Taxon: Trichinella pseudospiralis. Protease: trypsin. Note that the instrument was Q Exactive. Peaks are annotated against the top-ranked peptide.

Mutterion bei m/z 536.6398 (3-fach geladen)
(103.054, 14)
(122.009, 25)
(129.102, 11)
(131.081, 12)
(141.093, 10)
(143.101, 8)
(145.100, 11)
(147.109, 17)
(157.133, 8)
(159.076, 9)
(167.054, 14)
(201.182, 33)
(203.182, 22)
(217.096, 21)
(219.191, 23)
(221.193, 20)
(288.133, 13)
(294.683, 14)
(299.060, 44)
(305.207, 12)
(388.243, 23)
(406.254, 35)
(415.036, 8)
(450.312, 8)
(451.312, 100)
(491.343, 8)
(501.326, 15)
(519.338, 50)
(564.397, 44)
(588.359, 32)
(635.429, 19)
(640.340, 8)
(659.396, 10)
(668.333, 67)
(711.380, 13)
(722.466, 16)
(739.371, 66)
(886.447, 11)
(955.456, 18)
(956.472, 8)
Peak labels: 451.312: y1 | 564.397: y2 | 635.429: y3 | 722.466: y4 | 406.254: b1 | 519.338: b2 | 668.333: b3 | 739.371: b4 | 886.447: b5 | 501.326: b2-H2O | 955.456: b6-H2O | 491.343: a2 | 640.340: a3 | 711.380: a4 | 131.081: int. SA-CO | 159.076: int. SA | 305.207: cleaved tag
Match: (itraq8)-TLC(mmts)AFSALK(itraq8), very high, 99%
Modifications: an iTRAQ 8-plex tag on the N-terminus, methylthio (MMTS) blocking on C3 and an iTRAQ 8-plex tag on K9; Precursor error: -3.8 ppm; Explained intensity: 56%; Bonds covered: 8 of 8; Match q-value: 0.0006; Protein: Tissue-type plasminogen activator (Plat, A0A0V1JRY1); Stretches of unproven order: none